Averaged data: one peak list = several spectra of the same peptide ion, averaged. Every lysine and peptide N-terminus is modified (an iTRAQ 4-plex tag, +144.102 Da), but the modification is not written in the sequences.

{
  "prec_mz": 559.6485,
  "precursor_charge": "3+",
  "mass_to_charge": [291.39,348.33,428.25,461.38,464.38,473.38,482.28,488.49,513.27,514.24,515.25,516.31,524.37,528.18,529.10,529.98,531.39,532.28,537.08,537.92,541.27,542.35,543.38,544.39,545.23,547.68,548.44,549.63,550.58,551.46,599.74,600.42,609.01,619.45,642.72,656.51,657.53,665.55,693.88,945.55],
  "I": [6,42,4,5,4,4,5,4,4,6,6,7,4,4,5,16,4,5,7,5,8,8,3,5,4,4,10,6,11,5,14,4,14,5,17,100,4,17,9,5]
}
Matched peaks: 291.39 [y1] | 348.33 [y2] | 461.38 [y3] | 548.44 [y4] | 619.45 [y5] | 524.37 [y9^2] | 945.55 [b8] | 473.38 [b8^2] | 529.98 [b9^2] | 609.01 [b11^2] | 665.55 [b12^2] | 541.27 [b4-H2O] | 599.74 [b11-H2O^2] | 656.51 [b12-H2O^2]
Top hit: EVADADSLIASLGK
Match probability: 0.99
PTMs: only the fixed ones; Backbone bonds with an ion: 7 of 13; Source protein: Monodehydroascorbate reductase, chloroplastic/mitochondrial (MDAR5, P92947); Residues: 202-215; Residues whose order the peaks leave open: E1-A5, D6-L8

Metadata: The sample was prepared from Arabidopsis thaliana. Precursor fragmentation: CID. MS2 resolution: low (0.5 m/z tolerance).